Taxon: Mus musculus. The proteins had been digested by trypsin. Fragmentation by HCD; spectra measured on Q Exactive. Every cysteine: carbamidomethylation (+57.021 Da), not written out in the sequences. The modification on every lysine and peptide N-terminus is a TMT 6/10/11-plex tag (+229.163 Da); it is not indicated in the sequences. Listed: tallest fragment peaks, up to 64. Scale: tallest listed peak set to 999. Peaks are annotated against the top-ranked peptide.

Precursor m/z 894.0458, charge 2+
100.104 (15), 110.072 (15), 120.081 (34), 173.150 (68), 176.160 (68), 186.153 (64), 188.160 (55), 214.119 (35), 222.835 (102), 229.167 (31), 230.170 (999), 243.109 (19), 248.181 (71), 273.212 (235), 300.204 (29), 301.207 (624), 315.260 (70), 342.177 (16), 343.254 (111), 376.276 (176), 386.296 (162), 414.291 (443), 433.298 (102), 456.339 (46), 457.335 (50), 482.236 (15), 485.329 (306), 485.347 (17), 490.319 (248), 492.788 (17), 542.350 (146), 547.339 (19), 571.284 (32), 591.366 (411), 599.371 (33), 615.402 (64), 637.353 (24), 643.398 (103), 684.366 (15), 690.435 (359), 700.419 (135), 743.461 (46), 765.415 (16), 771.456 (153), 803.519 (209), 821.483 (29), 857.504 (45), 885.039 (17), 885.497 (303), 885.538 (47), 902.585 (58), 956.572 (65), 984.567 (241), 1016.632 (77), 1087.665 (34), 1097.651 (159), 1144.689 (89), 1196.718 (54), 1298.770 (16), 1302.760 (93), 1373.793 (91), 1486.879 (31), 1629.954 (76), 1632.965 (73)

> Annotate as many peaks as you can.
376.28 y1
433.30 y2
490.32 y3
591.37 y4
690.44 y5
803.52 y6
902.59 y7
1016.63 y8
1087.67 y9
1144.69 y10
1302.76 y12
1373.79 y13
1486.88 y14
301.21 b1
414.29 b2
485.33 b3
542.35 b4
643.40 b5
700.42 b6
771.46 b7
885.50 b8
984.57 b9
1097.65 b10
1196.72 b11
273.21 a1
386.30 a2
457.34 a3
615.40 a5
743.46 a7
857.50 a8
956.57 a9
885.04 p-H2O^2
885.54 p-NH3^2
214.12 internal NV
243.11 internal GAN
342.18 internal GANV
230.17 tag ion

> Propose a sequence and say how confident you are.
AIAGTGANVIVTGGK, probability 0.99

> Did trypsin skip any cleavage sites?
There are none.

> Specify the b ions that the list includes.
b1, b2, b3, b4, b5, b6, b7, b8, b9, b10 and b11.

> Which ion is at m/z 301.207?
m/z 301.207 is identified as b1, representing the first residue (A), charge 1+.

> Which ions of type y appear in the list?
y1, y2, y3, y4, y5, y6, y7, y8, y9, y10, y12, y13 and y14.